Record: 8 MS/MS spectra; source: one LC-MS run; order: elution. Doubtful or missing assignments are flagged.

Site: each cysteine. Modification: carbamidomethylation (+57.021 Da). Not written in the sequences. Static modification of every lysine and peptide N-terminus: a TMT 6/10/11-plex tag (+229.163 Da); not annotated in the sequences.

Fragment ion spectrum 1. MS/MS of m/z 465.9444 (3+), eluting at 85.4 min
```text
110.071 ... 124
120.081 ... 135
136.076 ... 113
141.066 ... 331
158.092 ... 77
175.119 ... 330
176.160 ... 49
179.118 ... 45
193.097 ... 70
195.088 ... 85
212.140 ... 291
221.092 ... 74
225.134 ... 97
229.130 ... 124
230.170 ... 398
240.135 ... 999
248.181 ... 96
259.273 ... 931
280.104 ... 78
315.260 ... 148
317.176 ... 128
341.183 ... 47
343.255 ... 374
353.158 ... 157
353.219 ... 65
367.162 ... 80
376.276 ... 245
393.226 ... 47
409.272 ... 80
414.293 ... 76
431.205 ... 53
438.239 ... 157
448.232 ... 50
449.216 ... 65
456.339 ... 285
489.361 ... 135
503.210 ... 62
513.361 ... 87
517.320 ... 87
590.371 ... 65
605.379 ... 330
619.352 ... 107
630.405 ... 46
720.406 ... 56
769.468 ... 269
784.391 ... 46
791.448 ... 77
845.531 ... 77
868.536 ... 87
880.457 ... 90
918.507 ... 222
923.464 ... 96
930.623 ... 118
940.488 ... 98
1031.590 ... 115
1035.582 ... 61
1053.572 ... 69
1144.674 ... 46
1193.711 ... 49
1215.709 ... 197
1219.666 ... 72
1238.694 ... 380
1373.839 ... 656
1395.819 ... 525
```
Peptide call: IIPTDVIAFR with a sodium ion in place of a proton (+21.982 Da) (unlocalised), probability 45%; or IIPTDVLAFR with a sodium ion in place of a proton (+21.982 Da) (unlocalised), probability 45%
Peak labels for the first candidate:
```text
110.071 ... 124 = ?
120.081 ... 135 = imm(F)
136.076 ... 113 = ?
141.066 ... 331 = ?
158.092 ... 77 = y1-NH3
175.119 ... 330 = y1
176.160 ... 49 = ?
179.118 ... 45 = ?
193.097 ... 70 = ?
195.088 ... 85 = ?
212.140 ... 291 = ?
221.092 ... 74 = ?
225.134 ... 97 = ?
229.130 ... 124 = ?
230.170 ... 398 = cleaved tag
240.135 ... 999 = ?
248.181 ... 96 = ?
259.273 ... 931 = ?
280.104 ... 78 = ?
315.260 ... 148 = a1
317.176 ... 128 = ?
341.183 ... 47 = ?
343.255 ... 374 = b1
353.158 ... 157 = ?
353.219 ... 65 = ?
367.162 ... 80 = ?
376.276 ... 245 = ?
393.226 ... 47 = y3
409.272 ... 80 = ?
414.293 ... 76 = ?
431.205 ... 53 = ?
438.239 ... 157 = ?
448.232 ... 50 = ?
449.216 ... 65 = ?
456.339 ... 285 = b2
489.361 ... 135 = ?
503.210 ... 62 = ?
513.361 ... 87 = ?
517.320 ... 87 = ?
590.371 ... 65 = ?
605.379 ... 330 = y5
619.352 ... 107 = ?
630.405 ... 46 = ?
720.406 ... 56 = ?
769.468 ... 269 = ?
784.391 ... 46 = ?
791.448 ... 77 = b5
845.531 ... 77 = ?
868.536 ... 87 = ?
880.457 ... 90 = ?
918.507 ... 222 = ?
923.464 ... 96 = y8-NH3
930.623 ... 118 = ?
940.488 ... 98 = y8
1031.590 ... 115 = ?
1035.582 ... 61 = ?
1053.572 ... 69 = y9
1144.674 ... 46 = ?
1193.711 ... 49 = ?
1215.709 ... 197 = ?
1219.666 ... 72 = ?
1238.694 ... 380 = ?
1373.839 ... 656 = ?
1395.819 ... 525 = parent
```

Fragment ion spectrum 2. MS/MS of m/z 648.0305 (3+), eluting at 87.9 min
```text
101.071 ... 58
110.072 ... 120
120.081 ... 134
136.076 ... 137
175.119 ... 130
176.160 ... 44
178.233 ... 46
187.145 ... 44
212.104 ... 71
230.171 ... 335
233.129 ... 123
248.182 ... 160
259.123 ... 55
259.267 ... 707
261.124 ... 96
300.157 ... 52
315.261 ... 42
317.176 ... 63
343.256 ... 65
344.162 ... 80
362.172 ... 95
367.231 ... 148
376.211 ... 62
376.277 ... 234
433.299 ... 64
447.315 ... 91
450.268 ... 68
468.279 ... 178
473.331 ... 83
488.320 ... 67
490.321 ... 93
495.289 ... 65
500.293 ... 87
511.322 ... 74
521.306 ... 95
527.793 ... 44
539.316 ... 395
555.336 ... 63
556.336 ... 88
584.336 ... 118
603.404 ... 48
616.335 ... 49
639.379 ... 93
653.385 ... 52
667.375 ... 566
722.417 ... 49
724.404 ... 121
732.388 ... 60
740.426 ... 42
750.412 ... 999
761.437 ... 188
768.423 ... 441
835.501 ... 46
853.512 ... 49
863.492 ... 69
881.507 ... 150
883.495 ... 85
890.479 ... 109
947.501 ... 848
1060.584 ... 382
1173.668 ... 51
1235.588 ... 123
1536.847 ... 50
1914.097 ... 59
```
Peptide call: HTAQTLIGEICTVLR picked at isotope +1, probability 99%
Matched intensity: 60%
Species: Bacillus subtilis
Peak labels:
```text
101.071 ... 58 = imm(Q)
110.072 ... 120 = imm(H)
120.081 ... 134 = ?
136.076 ... 137 = ?
175.119 ... 130 = y1
176.160 ... 44 = ?
178.233 ... 46 = ?
187.145 ... 44 = ?
212.104 ... 71 = ?
230.171 ... 335 = cleaved tag
233.129 ... 123 = ?
248.182 ... 160 = ?
259.123 ... 55 = ?
259.267 ... 707 = ?
261.124 ... 96 = ?
300.157 ... 52 = int(IGE)
315.261 ... 42 = ?
317.176 ... 63 = ?
343.256 ... 65 = ?
344.162 ... 80 = ?
362.172 ... 95 = ?
367.231 ... 148 = b1
376.211 ... 62 = ?
376.277 ... 234 = ?
433.299 ... 64 = ?
447.315 ... 91 = ?
450.268 ... 68 = b2-H2O
468.279 ... 178 = b2
473.331 ... 83 = ?
488.320 ... 67 = y4
490.321 ... 93 = ?
495.289 ... 65 = ?
500.293 ... 87 = ?
511.322 ... 74 = a3
521.306 ... 95 = b3-H2O
527.793 ... 44 = ?
539.316 ... 395 = b3
555.336 ... 63 = ?
556.336 ... 88 = ?
584.336 ... 118 = ?
603.404 ... 48 = ?
616.335 ... 49 = ?
639.379 ... 93 = a4
653.385 ... 52 = ?
667.375 ... 566 = b4
722.417 ... 49 = ?
724.404 ... 121 = ?
732.388 ... 60 = ?
740.426 ... 42 = a5
750.412 ... 999 = b5-H2O
761.437 ... 188 = y6
768.423 ... 441 = b5
835.501 ... 46 = ?
853.512 ... 49 = a6
863.492 ... 69 = b6-H2O
881.507 ... 150 = b6
883.495 ... 85 = ?
890.479 ... 109 = y7
947.501 ... 848 = y8
1060.584 ... 382 = y9
1173.668 ... 51 = y10
1235.588 ... 123 = ?
1536.847 ... 50 = ?
1914.097 ... 59 = ?
```

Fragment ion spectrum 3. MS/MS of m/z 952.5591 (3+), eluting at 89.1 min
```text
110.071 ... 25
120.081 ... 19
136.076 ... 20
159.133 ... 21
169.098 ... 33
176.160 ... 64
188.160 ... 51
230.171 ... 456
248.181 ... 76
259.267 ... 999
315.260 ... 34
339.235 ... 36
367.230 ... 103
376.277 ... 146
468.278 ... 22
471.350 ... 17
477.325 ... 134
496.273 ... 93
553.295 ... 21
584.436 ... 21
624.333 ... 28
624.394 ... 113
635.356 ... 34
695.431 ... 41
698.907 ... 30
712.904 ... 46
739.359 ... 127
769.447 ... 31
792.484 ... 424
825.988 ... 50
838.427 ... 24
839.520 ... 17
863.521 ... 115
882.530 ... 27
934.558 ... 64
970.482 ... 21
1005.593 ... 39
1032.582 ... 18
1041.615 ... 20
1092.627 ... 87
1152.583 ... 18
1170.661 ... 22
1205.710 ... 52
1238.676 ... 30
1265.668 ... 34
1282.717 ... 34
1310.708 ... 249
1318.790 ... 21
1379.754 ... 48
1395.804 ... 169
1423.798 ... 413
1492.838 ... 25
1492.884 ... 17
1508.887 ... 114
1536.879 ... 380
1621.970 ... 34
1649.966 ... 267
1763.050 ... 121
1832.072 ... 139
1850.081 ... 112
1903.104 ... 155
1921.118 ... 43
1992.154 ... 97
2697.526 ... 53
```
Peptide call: HEGADVDKLILLSAAAPAFTK picked at isotope +1, probability 99%
Matched intensity: 72%
Species: Bacillus subtilis
Peak labels:
```text
110.071 ... 25 = imm(H)
120.081 ... 19 = imm(F)
136.076 ... 20 = ?
159.133 ... 21 = ?
169.098 ... 33 = int(AP)
176.160 ... 64 = ?
188.160 ... 51 = ?
230.171 ... 456 = cleaved tag
248.181 ... 76 = ?
259.267 ... 999 = ?
315.260 ... 34 = ?
339.235 ... 36 = a1
367.230 ... 103 = b1
376.277 ... 146 = y1
468.278 ... 22 = a2
471.350 ... 17 = int(KL)
477.325 ... 134 = y2
496.273 ... 93 = b2
553.295 ... 21 = b3
584.436 ... 21 = int(KLI)
624.333 ... 28 = b4
624.394 ... 113 = y3
635.356 ... 34 = ?
695.431 ... 41 = y4
698.907 ... 30 = ?
712.904 ... 46 = ?
739.359 ... 127 = b5
769.447 ... 31 = ?
792.484 ... 424 = y5
825.988 ... 50 = ?
838.427 ... 24 = b6
839.520 ... 17 = ?
863.521 ... 115 = y6
882.530 ... 27 = ?
934.558 ... 64 = y7
970.482 ... 21 = ?
1005.593 ... 39 = y8
1032.582 ... 18 = ?
1041.615 ... 20 = ?
1092.627 ... 87 = y9
1152.583 ... 18 = ?
1170.661 ... 22 = ?
1205.710 ... 52 = y10
1238.676 ... 30 = ?
1265.668 ... 34 = ?
1282.717 ... 34 = a8
1310.708 ... 249 = b8
1318.790 ... 21 = y11
1379.754 ... 48 = ?
1395.804 ... 169 = a9
1423.798 ... 413 = b9
1492.838 ... 25 = ?
1492.884 ... 17 = ?
1508.887 ... 114 = a10
1536.879 ... 380 = b10
1621.970 ... 34 = a11
1649.966 ... 267 = b11
1763.050 ... 121 = b12
1832.072 ... 139 = b13-H2O
1850.081 ... 112 = b13
1903.104 ... 155 = b14-H2O
1921.118 ... 43 = b14
1992.154 ... 97 = b15
2697.526 ... 53 = ?
```

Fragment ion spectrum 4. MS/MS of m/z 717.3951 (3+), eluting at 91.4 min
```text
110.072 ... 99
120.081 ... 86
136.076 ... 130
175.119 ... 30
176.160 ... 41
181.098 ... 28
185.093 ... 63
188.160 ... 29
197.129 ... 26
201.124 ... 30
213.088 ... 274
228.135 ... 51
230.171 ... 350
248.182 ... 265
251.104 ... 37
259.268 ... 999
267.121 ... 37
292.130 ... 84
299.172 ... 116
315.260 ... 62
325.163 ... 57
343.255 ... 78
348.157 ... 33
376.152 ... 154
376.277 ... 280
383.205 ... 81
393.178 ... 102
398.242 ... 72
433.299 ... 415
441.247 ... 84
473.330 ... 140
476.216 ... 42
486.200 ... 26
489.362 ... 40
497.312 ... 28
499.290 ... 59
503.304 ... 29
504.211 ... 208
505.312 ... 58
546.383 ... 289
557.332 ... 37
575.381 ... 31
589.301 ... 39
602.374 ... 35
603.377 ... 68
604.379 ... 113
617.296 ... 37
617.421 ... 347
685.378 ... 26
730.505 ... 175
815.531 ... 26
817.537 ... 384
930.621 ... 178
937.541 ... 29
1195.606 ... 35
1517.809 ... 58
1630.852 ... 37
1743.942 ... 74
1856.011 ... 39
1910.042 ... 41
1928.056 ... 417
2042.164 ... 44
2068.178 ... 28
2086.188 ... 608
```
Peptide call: not identified

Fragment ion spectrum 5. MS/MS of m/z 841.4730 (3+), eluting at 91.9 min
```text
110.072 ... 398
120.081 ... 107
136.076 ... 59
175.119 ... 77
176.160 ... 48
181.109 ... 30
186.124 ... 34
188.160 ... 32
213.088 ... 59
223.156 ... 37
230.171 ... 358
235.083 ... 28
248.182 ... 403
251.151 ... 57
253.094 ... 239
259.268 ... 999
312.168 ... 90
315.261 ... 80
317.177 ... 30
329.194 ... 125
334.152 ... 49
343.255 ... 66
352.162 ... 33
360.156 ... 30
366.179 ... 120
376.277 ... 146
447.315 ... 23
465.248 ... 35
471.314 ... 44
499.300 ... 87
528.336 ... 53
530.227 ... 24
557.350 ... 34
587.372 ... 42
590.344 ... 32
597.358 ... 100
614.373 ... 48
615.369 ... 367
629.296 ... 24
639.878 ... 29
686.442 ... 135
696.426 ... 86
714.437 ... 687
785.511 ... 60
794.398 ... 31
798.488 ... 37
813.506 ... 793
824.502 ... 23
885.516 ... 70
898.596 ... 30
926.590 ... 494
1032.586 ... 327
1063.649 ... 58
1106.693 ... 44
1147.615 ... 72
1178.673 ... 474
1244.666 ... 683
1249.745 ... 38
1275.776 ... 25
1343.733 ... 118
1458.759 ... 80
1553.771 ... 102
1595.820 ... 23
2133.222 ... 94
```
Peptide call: IGAGSVVLHDVPDFSTVVGIPGR picked at isotope +1, probability 99%
Matched intensity: 74%
Species: Bacillus subtilis
Peak labels:
```text
110.072 ... 398 = imm(H)
120.081 ... 107 = imm(F)
136.076 ... 59 = ?
175.119 ... 77 = y1
176.160 ... 48 = ?
181.109 ... 30 = ?
186.124 ... 34 = ?
188.160 ... 32 = ?
213.088 ... 59 = int(PD)
223.156 ... 37 = int(LH-CO)
230.171 ... 358 = cleaved tag
235.083 ... 28 = ?
248.182 ... 403 = ?
251.151 ... 57 = int(LH)
253.094 ... 239 = int(HD)
259.268 ... 999 = ?
312.168 ... 90 = y3-NH3
315.261 ... 80 = a1
317.177 ... 30 = ?
329.194 ... 125 = y3
334.152 ... 49 = ?
343.255 ... 66 = b1
352.162 ... 33 = int(HDV)
360.156 ... 30 = int(PDF)
366.179 ... 120 = int(LHD)
376.277 ... 146 = ?
447.315 ... 23 = ?
465.248 ... 35 = int(VLHD)
471.314 ... 44 = b3
499.300 ... 87 = y5
528.336 ... 53 = b4
530.227 ... 24 = ?
557.350 ... 34 = ?
587.372 ... 42 = a5
590.344 ... 32 = ?
597.358 ... 100 = b5-H2O
614.373 ... 48 = ?
615.369 ... 367 = b5
629.296 ... 24 = ?
639.878 ... 29 = ?
686.442 ... 135 = a6
696.426 ... 86 = b6-H2O
714.437 ... 687 = b6
785.511 ... 60 = a7
794.398 ... 31 = ?
798.488 ... 37 = y8
813.506 ... 793 = b7
824.502 ... 23 = ?
885.516 ... 70 = y9
898.596 ... 30 = a8
926.590 ... 494 = b8
1032.586 ... 327 = y10
1063.649 ... 58 = b9
1106.693 ... 44 = ?
1147.615 ... 72 = y11
1178.673 ... 474 = b10
1244.666 ... 683 = y12
1249.745 ... 38 = ?
1275.776 ... 25 = ?
1343.733 ... 118 = y13
1458.759 ... 80 = y14
1553.771 ... 102 = ?
1595.820 ... 23 = y15
2133.222 ... 94 = ?
```

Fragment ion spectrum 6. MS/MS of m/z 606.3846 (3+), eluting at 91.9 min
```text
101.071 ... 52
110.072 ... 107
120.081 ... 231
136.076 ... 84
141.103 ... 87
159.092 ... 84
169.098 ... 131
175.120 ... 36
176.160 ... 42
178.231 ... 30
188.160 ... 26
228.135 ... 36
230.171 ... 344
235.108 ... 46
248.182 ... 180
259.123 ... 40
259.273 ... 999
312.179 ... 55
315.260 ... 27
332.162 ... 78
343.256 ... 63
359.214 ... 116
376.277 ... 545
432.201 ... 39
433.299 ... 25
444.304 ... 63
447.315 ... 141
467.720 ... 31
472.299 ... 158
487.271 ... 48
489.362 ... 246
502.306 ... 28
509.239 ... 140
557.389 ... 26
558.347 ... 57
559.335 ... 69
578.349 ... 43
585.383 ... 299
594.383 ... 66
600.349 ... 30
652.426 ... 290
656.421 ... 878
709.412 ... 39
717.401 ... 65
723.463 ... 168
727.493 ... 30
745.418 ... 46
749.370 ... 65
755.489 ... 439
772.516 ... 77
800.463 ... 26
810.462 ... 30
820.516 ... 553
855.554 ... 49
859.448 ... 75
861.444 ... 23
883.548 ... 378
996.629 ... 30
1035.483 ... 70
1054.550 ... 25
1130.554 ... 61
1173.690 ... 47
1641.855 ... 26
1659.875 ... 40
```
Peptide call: EILAVQIPAYIK picked at isotope +1, probability 99%
Matched intensity: 60%
Species: Bacillus subtilis
Peak labels:
```text
101.071 ... 52 = imm(Q)
110.072 ... 107 = ?
120.081 ... 231 = ?
136.076 ... 84 = imm(Y)
141.103 ... 87 = int(PA-CO)
159.092 ... 84 = ?
169.098 ... 131 = int(PA)
175.120 ... 36 = ?
176.160 ... 42 = ?
178.231 ... 30 = ?
188.160 ... 26 = ?
228.135 ... 36 = int(VQ)
230.171 ... 344 = cleaved tag
235.108 ... 46 = int(AY)
248.182 ... 180 = ?
259.123 ... 40 = ?
259.273 ... 999 = ?
312.179 ... 55 = ?
315.260 ... 27 = ?
332.162 ... 78 = int(PAY)
343.256 ... 63 = ?
359.214 ... 116 = b1
376.277 ... 545 = y1
432.201 ... 39 = ?
433.299 ... 25 = ?
444.304 ... 63 = a2
447.315 ... 141 = ?
467.720 ... 31 = ?
472.299 ... 158 = b2
487.271 ... 48 = ?
489.362 ... 246 = y2
502.306 ... 28 = ?
509.239 ... 140 = ?
557.389 ... 26 = a3
558.347 ... 57 = ?
559.335 ... 69 = ?
578.349 ... 43 = ?
585.383 ... 299 = b3
594.383 ... 66 = ?
600.349 ... 30 = ?
652.426 ... 290 = y3
656.421 ... 878 = b4
709.412 ... 39 = ?
717.401 ... 65 = ?
723.463 ... 168 = y4
727.493 ... 30 = a5
745.418 ... 46 = ?
749.370 ... 65 = ?
755.489 ... 439 = b5
772.516 ... 77 = ?
800.463 ... 26 = ?
810.462 ... 30 = ?
820.516 ... 553 = y5
855.554 ... 49 = a6
859.448 ... 75 = ?
861.444 ... 23 = ?
883.548 ... 378 = b6
996.629 ... 30 = b7
1035.483 ... 70 = ?
1054.550 ... 25 = ?
1130.554 ... 61 = ?
1173.690 ... 47 = ?
1641.855 ... 26 = ?
1659.875 ... 40 = ?
```

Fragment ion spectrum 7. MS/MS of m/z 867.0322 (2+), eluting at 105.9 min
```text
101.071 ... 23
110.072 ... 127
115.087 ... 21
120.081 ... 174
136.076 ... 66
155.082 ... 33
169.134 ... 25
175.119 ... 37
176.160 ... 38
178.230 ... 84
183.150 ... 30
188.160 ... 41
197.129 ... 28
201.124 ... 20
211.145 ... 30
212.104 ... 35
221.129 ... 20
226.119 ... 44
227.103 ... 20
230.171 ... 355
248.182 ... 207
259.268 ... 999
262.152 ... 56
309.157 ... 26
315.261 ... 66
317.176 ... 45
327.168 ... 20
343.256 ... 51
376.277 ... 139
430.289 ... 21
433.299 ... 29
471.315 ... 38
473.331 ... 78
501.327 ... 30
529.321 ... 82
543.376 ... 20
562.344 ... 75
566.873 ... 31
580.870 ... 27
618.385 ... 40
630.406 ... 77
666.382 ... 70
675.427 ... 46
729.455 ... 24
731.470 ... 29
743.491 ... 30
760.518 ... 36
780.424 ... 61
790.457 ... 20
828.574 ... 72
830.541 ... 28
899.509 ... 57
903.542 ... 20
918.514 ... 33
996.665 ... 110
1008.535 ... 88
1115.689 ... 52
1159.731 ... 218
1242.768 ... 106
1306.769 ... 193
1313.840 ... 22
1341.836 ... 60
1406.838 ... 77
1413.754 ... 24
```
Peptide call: IQFIVLN(deam)ELGK, probability 95%
Matched intensity: 23%
Species: Bacillus subtilis
Peak labels:
```text
101.071 ... 23 = imm(Q)
110.072 ... 127 = ?
115.087 ... 21 = ?
120.081 ... 174 = imm(F)
136.076 ... 66 = ?
155.082 ... 33 = ?
169.134 ... 25 = ?
175.119 ... 37 = ?
176.160 ... 38 = ?
178.230 ... 84 = ?
183.150 ... 30 = ?
188.160 ... 41 = ?
197.129 ... 28 = ?
201.124 ... 20 = ?
211.145 ... 30 = ?
212.104 ... 35 = ?
221.129 ... 20 = ?
226.119 ... 44 = ?
227.103 ... 20 = ?
230.171 ... 355 = cleaved tag
248.182 ... 207 = ?
259.268 ... 999 = ?
262.152 ... 56 = ?
309.157 ... 26 = ?
315.261 ... 66 = a1
317.176 ... 45 = ?
327.168 ... 20 = ?
343.256 ... 51 = b1
376.277 ... 139 = y1
430.289 ... 21 = ?
433.299 ... 29 = y2
471.315 ... 38 = b2
473.331 ... 78 = ?
501.327 ... 30 = ?
529.321 ... 82 = ?
543.376 ... 20 = ?
562.344 ... 75 = ?
566.873 ... 31 = ?
580.870 ... 27 = ?
618.385 ... 40 = b3
630.406 ... 77 = ?
666.382 ... 70 = ?
675.427 ... 46 = y4
729.455 ... 24 = ?
731.470 ... 29 = b4
743.491 ... 30 = ?
760.518 ... 36 = ?
780.424 ... 61 = ?
790.457 ... 20 = y5
828.574 ... 72 = ?
830.541 ... 28 = b5
899.509 ... 57 = ?
903.542 ... 20 = y6
918.514 ... 33 = ?
996.665 ... 110 = ?
1008.535 ... 88 = ?
1115.689 ... 52 = y8
1159.731 ... 218 = ?
1242.768 ... 106 = ?
1306.769 ... 193 = ?
1313.840 ... 22 = ?
1341.836 ... 60 = ?
1406.838 ... 77 = ?
1413.754 ... 24 = ?
```

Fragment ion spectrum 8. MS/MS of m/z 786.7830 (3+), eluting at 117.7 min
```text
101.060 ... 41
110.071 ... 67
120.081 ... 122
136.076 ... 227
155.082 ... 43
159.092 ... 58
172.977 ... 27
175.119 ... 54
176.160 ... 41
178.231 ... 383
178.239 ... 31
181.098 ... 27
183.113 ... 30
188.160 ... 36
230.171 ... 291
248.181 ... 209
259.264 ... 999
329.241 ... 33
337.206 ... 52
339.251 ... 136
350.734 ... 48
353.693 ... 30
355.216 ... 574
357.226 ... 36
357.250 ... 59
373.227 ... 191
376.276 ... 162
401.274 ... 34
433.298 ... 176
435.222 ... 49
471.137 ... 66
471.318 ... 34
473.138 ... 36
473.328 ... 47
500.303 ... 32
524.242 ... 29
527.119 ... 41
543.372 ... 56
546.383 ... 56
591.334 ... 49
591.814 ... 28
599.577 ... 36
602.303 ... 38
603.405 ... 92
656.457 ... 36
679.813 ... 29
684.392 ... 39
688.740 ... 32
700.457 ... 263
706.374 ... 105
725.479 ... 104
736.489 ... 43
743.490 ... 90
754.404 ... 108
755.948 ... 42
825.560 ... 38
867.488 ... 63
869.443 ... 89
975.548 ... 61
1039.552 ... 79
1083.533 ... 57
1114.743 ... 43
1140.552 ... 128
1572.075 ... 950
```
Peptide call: M(ox)LTYIGNVTVNGFPGIGK picked at isotope +3, probability 70%; or M(ox)LTYIGN(deam)VTVNGFPGIGK picked at isotope +2, probability 10%; or anything else, probability 20%
Species: Bacillus subtilis
Peak labels for the first candidate:
```text
101.060 ... 41 = ?
110.071 ... 67 = ?
120.081 ... 122 = imm(F)
136.076 ... 227 = imm(Y)
155.082 ... 43 = ?
159.092 ... 58 = ?
172.977 ... 27 = ?
175.119 ... 54 = ?
176.160 ... 41 = ?
178.231 ... 383 = ?
178.239 ... 31 = ?
181.098 ... 27 = ?
183.113 ... 30 = ?
188.160 ... 36 = ?
230.171 ... 291 = cleaved tag
248.181 ... 209 = ?
259.264 ... 999 = ?
329.241 ... 33 = ?
337.206 ... 52 = ?
339.251 ... 136 = ?
350.734 ... 48 = y5^2+
353.693 ... 30 = ?
355.216 ... 574 = ?
357.226 ... 36 = ?
357.250 ... 59 = ?
373.227 ... 191 = ?
376.276 ... 162 = y1
401.274 ... 34 = ?
433.298 ... 176 = y2
435.222 ... 49 = ?
471.137 ... 66 = ?
471.318 ... 34 = ?
473.138 ... 36 = ?
473.328 ... 47 = ?
500.303 ... 32 = ?
524.242 ... 29 = ?
527.119 ... 41 = ?
543.372 ... 56 = ?
546.383 ... 56 = y3
591.334 ... 49 = b3
591.814 ... 28 = ?
599.577 ... 36 = ?
602.303 ... 38 = ?
603.405 ... 92 = y4
656.457 ... 36 = ?
679.813 ... 29 = ?
684.392 ... 39 = ?
688.740 ... 32 = ?
700.457 ... 263 = y5
706.374 ... 105 = ?
725.479 ... 104 = ?
736.489 ... 43 = ?
743.490 ... 90 = ?
754.404 ... 108 = b4
755.948 ... 42 = ?
825.560 ... 38 = ?
867.488 ... 63 = b5
869.443 ... 89 = ?
975.548 ... 61 = ?
1039.552 ... 79 = ?
1083.533 ... 57 = ?
1114.743 ... 43 = ?
1140.552 ... 128 = ?
1572.075 ... 950 = ?
```

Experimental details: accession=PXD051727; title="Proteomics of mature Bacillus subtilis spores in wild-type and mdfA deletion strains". This one is from Bacillus subtilis PY79. Experimental condition: strain: PY79; material: mature spores; extract: high pH reversed-phase peptide fraction; fraction: 6. Protein cleavage by trypsin. Acquired on Orbitrap Fusion.